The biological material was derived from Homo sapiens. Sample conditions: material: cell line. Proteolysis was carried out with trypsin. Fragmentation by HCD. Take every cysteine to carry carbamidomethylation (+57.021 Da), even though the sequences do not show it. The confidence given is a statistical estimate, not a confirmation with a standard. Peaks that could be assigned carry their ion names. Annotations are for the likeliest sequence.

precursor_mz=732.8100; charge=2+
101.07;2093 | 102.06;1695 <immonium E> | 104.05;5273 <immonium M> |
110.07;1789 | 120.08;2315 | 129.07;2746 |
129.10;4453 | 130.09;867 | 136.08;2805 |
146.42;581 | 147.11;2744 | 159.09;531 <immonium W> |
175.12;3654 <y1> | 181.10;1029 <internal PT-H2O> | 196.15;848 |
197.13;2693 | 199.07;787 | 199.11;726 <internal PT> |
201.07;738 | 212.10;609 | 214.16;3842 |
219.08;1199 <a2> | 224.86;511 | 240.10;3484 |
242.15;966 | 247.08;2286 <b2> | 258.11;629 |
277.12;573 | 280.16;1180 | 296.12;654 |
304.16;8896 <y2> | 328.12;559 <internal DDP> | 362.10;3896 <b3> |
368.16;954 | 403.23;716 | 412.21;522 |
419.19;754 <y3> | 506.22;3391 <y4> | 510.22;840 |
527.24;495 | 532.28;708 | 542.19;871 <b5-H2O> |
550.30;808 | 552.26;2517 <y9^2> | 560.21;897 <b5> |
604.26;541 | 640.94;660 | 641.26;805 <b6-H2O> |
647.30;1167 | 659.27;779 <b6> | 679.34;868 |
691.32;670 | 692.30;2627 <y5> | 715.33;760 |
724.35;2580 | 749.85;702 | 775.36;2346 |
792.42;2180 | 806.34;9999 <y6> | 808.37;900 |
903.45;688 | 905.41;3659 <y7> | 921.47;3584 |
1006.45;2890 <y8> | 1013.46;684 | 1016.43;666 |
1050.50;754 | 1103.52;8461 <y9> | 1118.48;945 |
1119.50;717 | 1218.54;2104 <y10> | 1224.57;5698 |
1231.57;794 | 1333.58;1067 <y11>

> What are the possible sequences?
MDDPTVNWSN(deam)ER
Est. probability: 0.99

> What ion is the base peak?
The peak at m/z 806.34 is assigned to y6, which represents the last 6 residues (NWSNER), charge 1+.